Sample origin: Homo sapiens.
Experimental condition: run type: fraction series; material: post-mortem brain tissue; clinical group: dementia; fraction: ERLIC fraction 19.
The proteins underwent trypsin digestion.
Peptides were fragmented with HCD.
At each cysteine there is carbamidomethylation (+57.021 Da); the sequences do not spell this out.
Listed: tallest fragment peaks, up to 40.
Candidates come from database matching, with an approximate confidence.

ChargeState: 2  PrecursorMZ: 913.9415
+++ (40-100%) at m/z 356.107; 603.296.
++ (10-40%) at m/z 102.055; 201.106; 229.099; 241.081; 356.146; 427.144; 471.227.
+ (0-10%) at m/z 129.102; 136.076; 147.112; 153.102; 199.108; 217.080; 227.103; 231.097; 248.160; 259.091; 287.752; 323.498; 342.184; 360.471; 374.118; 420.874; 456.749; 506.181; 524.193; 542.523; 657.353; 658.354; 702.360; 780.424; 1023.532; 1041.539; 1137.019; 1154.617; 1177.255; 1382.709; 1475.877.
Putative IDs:
1. Q[+0.9840]EDAPMIEPLVPEETK (0.99)
Mods: deamidation on Q1; Elemental formula: C79H127N17O30S; Monoisotopic mass: 1825.8655 Da; Bond coverage: 10 of 15; Observed mass: 1825.868 Da
Interpreted peaks:
147.11	y1+
248.16	y2+
603.30	y5+
702.36	y6+
456.75	y8++
1041.54	y9+
1154.62	y10+
1382.71	y12+
259.09	b2+
374.12	b3+
129.10	y1-H2O+
1023.53	y9-H2O+
241.08	b2-H2O+
356.11	b3-H2O+
427.14	b4-H2O+
524.19	b5-H2O+
102.06	a1+
231.10	a2+
199.11	int EP-CO
201.11	int PM-CO
227.10	int EP
229.10	int PM
342.18	int PMI
356.15	int PEE
471.23	int PMIE